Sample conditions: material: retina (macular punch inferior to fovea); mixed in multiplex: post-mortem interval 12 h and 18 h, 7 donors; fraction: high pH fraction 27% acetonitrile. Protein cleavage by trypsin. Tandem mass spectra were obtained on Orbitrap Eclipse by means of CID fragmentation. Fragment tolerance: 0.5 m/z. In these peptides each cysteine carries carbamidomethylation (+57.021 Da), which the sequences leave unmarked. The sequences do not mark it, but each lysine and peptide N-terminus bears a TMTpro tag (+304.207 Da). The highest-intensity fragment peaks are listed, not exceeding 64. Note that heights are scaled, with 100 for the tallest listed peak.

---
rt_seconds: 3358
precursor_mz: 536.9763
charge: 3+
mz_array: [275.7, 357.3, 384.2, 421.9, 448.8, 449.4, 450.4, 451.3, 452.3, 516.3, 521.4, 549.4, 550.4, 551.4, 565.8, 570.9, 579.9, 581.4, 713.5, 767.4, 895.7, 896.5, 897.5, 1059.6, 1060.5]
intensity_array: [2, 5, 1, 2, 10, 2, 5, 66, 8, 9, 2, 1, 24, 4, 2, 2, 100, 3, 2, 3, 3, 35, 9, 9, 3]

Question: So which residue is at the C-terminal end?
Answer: K, lysine.

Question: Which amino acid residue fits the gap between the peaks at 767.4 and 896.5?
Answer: The difference is 129.1, which corresponds to glutamate (E), residue mass 129.0.

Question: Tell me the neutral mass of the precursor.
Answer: 1607.907 Da, from (m/z − 1.00728) × 3.

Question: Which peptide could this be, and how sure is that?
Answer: YLGEEYVK (firm)

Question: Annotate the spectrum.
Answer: 275.7 [y2^2+]; 357.3 [y3^2+]; 448.8 [b5^2+]; 451.3 [y1]; 452.3 [y1 13C]; 521.4 [b6-H2O^2+]; 550.4 [y2]; 551.4 [y2 13C]; 579.9 [b7^2+]; 581.4 [b2]; 713.5 [y3]; 767.4 [b4]; 896.5 [b5]; 897.5 [b5 13C]; 1059.6 [b6]; 1060.5 [b6 13C]

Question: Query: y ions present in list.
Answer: y1, y2 and y3.